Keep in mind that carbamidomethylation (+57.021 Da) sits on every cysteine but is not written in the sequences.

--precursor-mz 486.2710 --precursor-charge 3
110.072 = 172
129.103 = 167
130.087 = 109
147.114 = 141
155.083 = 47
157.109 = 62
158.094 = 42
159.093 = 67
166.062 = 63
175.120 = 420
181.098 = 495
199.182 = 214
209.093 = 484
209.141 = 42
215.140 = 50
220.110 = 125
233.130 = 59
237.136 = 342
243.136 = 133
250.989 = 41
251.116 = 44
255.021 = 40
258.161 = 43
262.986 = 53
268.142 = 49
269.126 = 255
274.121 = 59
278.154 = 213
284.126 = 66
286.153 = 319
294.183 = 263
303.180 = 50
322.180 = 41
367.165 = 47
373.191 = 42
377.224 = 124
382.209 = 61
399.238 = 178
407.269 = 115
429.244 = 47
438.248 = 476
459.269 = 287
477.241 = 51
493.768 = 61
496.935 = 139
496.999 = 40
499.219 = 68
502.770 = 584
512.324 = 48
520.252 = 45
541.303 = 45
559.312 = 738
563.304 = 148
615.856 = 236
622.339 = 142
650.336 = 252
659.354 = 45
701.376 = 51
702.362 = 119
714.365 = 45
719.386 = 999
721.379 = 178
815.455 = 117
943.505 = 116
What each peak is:
- 175.12: y1
- 303.18: y2
- 459.27: y4
- 622.34: y5
- 719.39: y6
- 438.25: y7++
- 502.77: y8++
- 559.31: y9++
- 615.86: y10++
- 157.11: y1-H2O
- 158.09: y1-NH3
- 286.15: y2-NH3
- 702.36: y6-NH3
- 493.77: y8-H2O++
- 209.09: b2-H2O
- 322.18: b3-H2O
- 215.14: internal LE-CO
- 243.14: internal LE
- 399.24: internal LER
- 512.32: internal ILER
Ranked matches: {"EPILERPYGVQR": "99%"}
Monoisotopic mass: 1455.7834 Da; Share of listed intensity explained: 53%; Cleavages seen: 9 of 11; Protein: Cytosolic carboxypeptidase 1 (AGTPBP1, Q9UPW5); Protein positions: 661-672; Residues whose order the peaks leave open: E1-P2, G9-V10

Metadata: Sample origin: Homo sapiens. Protease for the digest: trypsin. MS/MS fragmentation: HCD.